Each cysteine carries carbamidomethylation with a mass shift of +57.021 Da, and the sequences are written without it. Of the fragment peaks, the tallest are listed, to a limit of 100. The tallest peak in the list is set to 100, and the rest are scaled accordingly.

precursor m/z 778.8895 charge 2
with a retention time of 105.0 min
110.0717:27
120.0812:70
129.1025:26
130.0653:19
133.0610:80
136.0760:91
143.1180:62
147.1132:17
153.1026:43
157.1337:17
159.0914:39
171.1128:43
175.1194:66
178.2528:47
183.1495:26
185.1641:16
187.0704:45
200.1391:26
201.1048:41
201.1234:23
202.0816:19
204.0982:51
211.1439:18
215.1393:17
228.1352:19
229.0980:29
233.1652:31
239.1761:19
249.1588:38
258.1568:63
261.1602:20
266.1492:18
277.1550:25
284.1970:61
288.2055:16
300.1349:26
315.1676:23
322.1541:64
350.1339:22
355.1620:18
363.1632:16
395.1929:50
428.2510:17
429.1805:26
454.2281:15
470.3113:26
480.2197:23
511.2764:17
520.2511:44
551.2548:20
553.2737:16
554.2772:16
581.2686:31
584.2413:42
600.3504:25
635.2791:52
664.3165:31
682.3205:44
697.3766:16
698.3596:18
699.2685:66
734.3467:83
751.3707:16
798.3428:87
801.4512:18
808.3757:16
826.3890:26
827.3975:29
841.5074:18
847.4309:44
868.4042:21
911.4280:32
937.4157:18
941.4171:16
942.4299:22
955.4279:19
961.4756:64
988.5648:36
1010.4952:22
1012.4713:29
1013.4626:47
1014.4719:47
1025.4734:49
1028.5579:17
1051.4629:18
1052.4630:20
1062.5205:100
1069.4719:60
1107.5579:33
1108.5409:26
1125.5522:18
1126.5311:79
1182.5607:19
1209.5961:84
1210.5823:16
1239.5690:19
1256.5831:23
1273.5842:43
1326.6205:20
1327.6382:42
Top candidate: GLIFTNLVDFDM[+15.9949]R, probable
Elemental formula: C70H109N17O21S
Calculated monoisotopic mass: 1555.7705 Da
Precursor mass error: -3.9 ppm
Backbone bonds with an ion: 10 of 12
Measured neutral mass: 1555.764 Da
Interpreted peaks: 175.12 y1, 322.15 y2, 584.24 y4, 699.27 y5, 798.34 y6, 911.43 y7, 1025.47 y8, 1126.53 y9, 1273.58 y10, 171.11 b2, 284.20 b3, 258.16 y2-CH4SO, 520.25 y4-CH4SO, 635.28 y5-CH4SO, 734.35 y6-CH4SO, 847.43 y7-CH4SO, 961.48 y8-CH4SO, 1062.52 y9-CH4SO, 1209.60 y10-CH4SO, 153.10 b2-H2O, 143.12 a2, 363.16 int. FTN, 428.25 int. TNLV, 120.08 immonium F

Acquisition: Taxonomy: Moorella thermoacetica ATCC 39073. The sample was digested using trypsin. Run on Orbitrap Fusion Lumos, fragmented with HCD.